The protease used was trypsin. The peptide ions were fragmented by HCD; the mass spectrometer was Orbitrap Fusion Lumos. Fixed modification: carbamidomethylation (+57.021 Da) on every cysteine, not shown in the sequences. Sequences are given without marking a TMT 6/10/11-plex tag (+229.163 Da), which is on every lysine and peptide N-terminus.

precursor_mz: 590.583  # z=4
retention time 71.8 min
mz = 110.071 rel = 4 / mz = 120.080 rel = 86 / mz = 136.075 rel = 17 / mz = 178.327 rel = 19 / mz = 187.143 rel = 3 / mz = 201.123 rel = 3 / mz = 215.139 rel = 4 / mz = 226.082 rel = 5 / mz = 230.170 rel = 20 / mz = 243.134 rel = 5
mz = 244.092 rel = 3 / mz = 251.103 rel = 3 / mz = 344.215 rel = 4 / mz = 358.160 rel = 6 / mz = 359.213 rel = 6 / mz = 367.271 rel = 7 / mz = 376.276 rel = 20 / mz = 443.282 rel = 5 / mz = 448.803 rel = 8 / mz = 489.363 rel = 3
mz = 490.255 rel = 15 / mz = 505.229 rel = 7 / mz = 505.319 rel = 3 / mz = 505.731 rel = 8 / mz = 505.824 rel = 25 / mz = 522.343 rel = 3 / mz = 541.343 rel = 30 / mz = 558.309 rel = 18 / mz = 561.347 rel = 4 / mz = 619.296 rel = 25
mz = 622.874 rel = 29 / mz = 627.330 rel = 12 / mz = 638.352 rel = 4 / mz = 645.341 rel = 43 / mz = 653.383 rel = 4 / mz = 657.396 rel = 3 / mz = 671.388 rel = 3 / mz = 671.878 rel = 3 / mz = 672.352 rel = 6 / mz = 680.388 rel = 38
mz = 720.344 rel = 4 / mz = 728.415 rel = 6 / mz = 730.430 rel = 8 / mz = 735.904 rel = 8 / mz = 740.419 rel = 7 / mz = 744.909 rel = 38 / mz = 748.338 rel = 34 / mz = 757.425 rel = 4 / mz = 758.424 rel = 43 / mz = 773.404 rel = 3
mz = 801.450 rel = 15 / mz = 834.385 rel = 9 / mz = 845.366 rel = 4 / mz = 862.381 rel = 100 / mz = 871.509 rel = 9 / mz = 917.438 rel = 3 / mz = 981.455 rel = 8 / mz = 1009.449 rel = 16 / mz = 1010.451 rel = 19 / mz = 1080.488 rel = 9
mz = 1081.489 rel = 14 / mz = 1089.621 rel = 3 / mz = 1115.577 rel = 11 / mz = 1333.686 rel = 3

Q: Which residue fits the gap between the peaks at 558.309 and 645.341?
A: Observed difference: 87.032. Matching residue: serine (S). Residue mass: 87.032.

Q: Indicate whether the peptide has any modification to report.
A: Negative.

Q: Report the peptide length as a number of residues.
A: It has 14 residues.

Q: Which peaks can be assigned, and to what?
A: Y immonium (136.075), int SI (201.123), int LE-CO (215.139), intact tag (230.170), int LE (243.134), b1 (344.215), int LED (358.160), y2²⁺ (367.271), y1 (376.276), b2 (443.282), y3²⁺ (448.803), y4²⁺ (505.824), y5²⁺ (541.343), b3 (558.309), y6²⁺ (622.874), b4-H2O (627.330), b4 (645.341), y7-H2O²⁺ (671.388), y7-NH3²⁺ (671.878), y7²⁺ (680.388), a5 (730.430), y8-H2O²⁺ (735.904), b5-H2O (740.419), y8²⁺ (744.909), b5 (758.424), y9²⁺ (801.450), b6 (871.509), b8 (1115.577)

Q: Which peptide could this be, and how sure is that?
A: NVDSILEDYANYKK
Estimated confidence: 99%

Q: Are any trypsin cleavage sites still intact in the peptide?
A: It contains 1, located after K13.